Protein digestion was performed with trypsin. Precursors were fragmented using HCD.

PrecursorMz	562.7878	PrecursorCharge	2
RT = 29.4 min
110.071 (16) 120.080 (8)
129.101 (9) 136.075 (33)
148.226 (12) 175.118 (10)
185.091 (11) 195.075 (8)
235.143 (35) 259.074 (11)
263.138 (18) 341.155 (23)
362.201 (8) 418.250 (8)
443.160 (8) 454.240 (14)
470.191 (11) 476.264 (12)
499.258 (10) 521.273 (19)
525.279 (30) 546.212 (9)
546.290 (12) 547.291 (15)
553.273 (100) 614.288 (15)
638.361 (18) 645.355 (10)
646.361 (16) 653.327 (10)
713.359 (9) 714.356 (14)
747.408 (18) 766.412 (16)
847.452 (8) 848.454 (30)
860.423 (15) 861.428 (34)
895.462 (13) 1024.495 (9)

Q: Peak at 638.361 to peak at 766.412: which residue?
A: The gap equals 128.051 and corresponds to glutamine (Q), which has a residue mass of 128.059.

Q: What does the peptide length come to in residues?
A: 10 residues.

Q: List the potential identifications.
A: QTEQLAIHGQ
Est. probability: 0.99

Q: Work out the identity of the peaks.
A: 341.155 [y3] | 454.240 [y4] | 525.279 [y5] | 263.138 [y5++] | 638.361 [y6] | 766.412 [y7] | 895.462 [y8] | 470.191 [b4-NH3] | 653.327 [b6-H2O] | 110.071 [immonium H]

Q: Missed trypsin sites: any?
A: There are none.

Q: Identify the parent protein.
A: Phosphomannomutase (RHTO0S_01e17150g, A0A061ANC2, Rhodotorula toruloides), residues 62 to 71 (other genes whose proteins hold it: 2).

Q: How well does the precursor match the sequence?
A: Calculated m/z: 562.7884; error: -1.0 ppm.